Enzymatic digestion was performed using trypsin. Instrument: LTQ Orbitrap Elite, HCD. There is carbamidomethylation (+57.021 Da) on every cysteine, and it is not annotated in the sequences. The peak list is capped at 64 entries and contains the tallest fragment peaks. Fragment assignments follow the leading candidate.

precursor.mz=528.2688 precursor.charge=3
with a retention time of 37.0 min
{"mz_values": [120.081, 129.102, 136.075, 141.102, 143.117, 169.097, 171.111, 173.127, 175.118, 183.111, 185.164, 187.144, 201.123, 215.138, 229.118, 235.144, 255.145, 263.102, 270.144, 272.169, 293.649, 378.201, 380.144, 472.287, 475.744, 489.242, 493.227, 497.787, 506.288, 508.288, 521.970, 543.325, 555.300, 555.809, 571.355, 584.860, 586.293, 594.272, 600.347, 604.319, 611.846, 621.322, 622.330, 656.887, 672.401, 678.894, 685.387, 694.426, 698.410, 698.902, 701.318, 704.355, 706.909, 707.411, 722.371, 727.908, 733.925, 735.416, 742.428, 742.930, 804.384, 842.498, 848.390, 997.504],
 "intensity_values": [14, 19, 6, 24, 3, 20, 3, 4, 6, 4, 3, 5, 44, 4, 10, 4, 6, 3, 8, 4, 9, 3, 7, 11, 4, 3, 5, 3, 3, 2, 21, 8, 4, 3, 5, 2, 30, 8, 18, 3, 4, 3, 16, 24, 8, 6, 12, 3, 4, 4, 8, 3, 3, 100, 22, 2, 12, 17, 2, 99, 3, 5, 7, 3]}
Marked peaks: 175.12 = y1+, 489.24 = y4+, 586.29 = y5+, 293.65 = y5++, 701.32 = y6+, 848.39 = y7+, 508.29 = b5+, 622.33 = b7+, 735.42 = b8+, 997.50 = b10+, 604.32 = b7-H2O+, 120.08 = immonium F
Candidate: HLGTVGGLFDPQGER - 0.99
Mods: none
Theoretical neutral mass: 1581.7900 Da
Intensity explained: 17%
Precursor neutral mass: 1581.785 Da
Stretches of unproven order: H1-V5, Q12-E14